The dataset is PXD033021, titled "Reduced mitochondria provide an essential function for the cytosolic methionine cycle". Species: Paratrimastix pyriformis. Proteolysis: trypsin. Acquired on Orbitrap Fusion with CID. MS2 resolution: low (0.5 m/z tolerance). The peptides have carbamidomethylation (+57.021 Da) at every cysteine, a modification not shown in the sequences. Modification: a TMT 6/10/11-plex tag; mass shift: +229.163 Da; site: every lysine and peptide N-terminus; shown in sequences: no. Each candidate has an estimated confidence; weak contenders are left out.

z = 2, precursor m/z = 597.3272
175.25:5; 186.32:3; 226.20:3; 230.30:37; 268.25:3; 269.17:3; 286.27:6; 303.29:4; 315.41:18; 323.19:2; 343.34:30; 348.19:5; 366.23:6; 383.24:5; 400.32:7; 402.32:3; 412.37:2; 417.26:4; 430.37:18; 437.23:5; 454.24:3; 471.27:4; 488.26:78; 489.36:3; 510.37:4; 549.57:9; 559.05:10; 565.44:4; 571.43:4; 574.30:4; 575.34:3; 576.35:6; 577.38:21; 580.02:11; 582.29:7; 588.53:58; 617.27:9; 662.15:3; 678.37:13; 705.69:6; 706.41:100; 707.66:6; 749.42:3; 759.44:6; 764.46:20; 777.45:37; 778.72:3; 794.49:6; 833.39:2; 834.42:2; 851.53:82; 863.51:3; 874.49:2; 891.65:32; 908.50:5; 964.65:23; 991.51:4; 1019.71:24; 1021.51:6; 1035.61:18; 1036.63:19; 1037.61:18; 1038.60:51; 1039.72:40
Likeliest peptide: LSFEANQR
How sure: confident, 99%
Lower-ranked matches: -
PTMs: only the fixed ones
Chemical formula: C49[13C]4H85N14[15N]O16
Explained intensity: 63%
Bond coverage: 7 of 7
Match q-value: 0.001
From protein: Nucleolin S homeolog (PAPYR_8034, A0ABQ8UBH7)
Residues whose order the peaks leave open: none
Marked peaks:
- 175.25: y1
- 286.27: y2-NH3
- 303.29: y2
- 315.41: a1
- 343.34: b1
- 400.32: y3-NH3
- 402.32: a2
- 412.37: b2-H2O
- 417.26: y3
- 430.37: b2
- 471.27: y4-NH3
- 488.26: y4
- 489.36: y4 M+1
- 549.57: a3
- 577.38: b3
- 588.53: parent-H2O²⁺
- 617.27: y5
- 706.41: b4
- 759.44: b5-H2O
- 764.46: y6
- 777.45: b5
- 833.39: y7-H2O
- 834.42: y7-NH3
- 851.53: y7
- 863.51: a6
- 874.49: b6-NH3
- 891.65: b6
- 1019.71: b7